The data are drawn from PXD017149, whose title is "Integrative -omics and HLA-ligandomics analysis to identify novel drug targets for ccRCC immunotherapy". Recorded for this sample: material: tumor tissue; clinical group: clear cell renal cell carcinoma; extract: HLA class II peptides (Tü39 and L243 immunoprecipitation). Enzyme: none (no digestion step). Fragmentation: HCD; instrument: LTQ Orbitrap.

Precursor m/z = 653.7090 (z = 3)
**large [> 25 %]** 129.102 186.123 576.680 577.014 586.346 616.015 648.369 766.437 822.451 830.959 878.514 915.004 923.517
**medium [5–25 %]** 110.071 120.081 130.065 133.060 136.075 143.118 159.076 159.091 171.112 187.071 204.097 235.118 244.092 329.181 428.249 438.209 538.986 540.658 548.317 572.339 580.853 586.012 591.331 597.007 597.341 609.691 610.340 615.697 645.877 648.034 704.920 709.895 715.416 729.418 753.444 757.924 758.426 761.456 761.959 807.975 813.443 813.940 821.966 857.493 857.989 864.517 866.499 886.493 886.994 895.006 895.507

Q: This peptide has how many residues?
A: The peptide is 17 residues long.

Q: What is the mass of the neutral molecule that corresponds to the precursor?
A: The expression (m/z − 1.00728) × 3 evaluates to 1958.105 Da.

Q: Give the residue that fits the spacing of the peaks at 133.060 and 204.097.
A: The step is 71.037; alanine (A) has residue mass 71.037 and matches it.

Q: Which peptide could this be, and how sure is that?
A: IGKELEELRARLLPHAN
Reliability: high

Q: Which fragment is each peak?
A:
m/z 110.071: H immonium
m/z 133.060: y(1)
m/z 143.118: a(2)
m/z 171.112: b(2)
m/z 186.123: int GK
m/z 187.071: y(2)-NH3
m/z 204.097: y(2)
m/z 235.118: int PH
m/z 428.249: b(4)
m/z 438.209: y(4)
m/z 572.339: y(10)-NH3++
m/z 580.853: y(10)++
m/z 597.007: y(15)+++
m/z 597.341: y(15)+++ isotope
m/z 616.015: y(16)+++
m/z 648.034: parent-NH3+++
m/z 648.369: b(11)++
m/z 704.920: b(12)++
m/z 709.895: y(12)++
m/z 757.924: y(13)-NH3++
m/z 758.426: y(13)-NH3++ isotope
m/z 761.456: b(13)++
m/z 761.959: b(13)++ isotope
m/z 766.437: y(13)++
m/z 822.451: y(14)-NH3++
m/z 830.959: y(14)++
m/z 878.514: b(15)++
m/z 886.493: y(15)-NH3++
m/z 886.994: y(15)-NH3++ isotope
m/z 895.006: y(15)++
m/z 895.507: y(15)++ isotope
m/z 915.004: y(16)-NH3++
m/z 923.517: y(16)++